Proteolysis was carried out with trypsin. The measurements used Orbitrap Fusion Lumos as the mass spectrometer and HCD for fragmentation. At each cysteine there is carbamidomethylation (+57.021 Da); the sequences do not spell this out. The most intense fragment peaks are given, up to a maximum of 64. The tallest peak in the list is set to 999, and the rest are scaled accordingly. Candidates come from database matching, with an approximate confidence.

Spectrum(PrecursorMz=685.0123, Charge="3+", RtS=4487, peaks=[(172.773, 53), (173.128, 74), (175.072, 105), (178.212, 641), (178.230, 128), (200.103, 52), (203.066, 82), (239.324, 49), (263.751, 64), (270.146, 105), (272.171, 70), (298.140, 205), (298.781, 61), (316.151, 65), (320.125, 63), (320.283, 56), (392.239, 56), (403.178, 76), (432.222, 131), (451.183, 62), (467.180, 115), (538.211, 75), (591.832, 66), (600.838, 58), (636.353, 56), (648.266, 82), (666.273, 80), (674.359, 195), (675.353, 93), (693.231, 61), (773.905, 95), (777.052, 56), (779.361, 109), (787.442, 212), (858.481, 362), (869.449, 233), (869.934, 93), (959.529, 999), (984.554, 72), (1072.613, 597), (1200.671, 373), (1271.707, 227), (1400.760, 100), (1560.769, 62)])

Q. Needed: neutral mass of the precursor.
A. 2052.015 Da, calculated as (m/z − 1.00728) × 3.

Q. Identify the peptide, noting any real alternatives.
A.
1. DSISSYEAQITALK[GG]QER | 0.99

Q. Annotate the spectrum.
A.
175.072  a2
200.103  internal-AQ
203.066  b2
298.140  b3-18
316.151  b3
403.178  b4
432.222  y3
451.183  internal-SYEA
467.180  internal-SSYE
591.832  y9-18^2
600.838  y9^2
636.353  y10^2
674.359  y4
773.905  y12-17^2
787.442  y5
858.481  y6
869.449  y14^2
959.529  y7
1072.613  y8
1200.671  y9
1271.707  y10
1400.760  y11

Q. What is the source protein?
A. Rab GTPase-binding effector protein 2 (RABEP2, Q9H5N1), residues 92 to 108.

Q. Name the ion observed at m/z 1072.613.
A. Ion y8 is the peak at m/z 1072.613: the last 8 residues (ITALKQER), charge 1+.

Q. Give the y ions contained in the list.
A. y3, y4, y5, y6, y7, y8, y9, y10, y11 and y14.